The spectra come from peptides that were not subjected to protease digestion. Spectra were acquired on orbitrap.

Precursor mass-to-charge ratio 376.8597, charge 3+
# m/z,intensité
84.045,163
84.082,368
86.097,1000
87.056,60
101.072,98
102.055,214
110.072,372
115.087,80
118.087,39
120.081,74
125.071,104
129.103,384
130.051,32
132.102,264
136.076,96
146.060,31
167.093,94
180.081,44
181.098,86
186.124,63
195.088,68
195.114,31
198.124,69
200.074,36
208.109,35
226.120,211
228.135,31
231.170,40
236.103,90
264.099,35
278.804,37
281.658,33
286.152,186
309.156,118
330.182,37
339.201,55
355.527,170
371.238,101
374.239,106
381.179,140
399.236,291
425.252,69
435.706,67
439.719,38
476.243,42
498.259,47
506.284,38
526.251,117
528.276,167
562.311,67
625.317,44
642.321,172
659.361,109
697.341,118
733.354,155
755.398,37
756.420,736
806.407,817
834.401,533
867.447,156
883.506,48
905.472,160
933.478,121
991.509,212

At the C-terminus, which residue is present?
That is leucine or isoleucine (L/I).

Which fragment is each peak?
132.102 → y1
231.170 → y2
425.252 → y4
562.311 → y5
281.658 → y5^2+
659.361 → y6
330.182 → y6^2+
756.420 → y7
381.179 → b7^2+
867.447 → y8-NH3
181.098 → b2-CH4SO
309.156 → b3-CH4SO
697.341 → b7-CH4SO
834.401 → b8-CH4SO
355.527 → precursor-CH4SO^3+
526.251 → internal PPHGH
84.045 → Imm-Q-NH3
86.097 → Imm-L/I
101.072 → Imm-Q
110.072 → Imm-H

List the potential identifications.
M[Oxidation]PQPPHGHVL - confident

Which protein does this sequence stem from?
TP53-binding protein 1 (TP53BP1, Q12888), residues 1227 to 1236.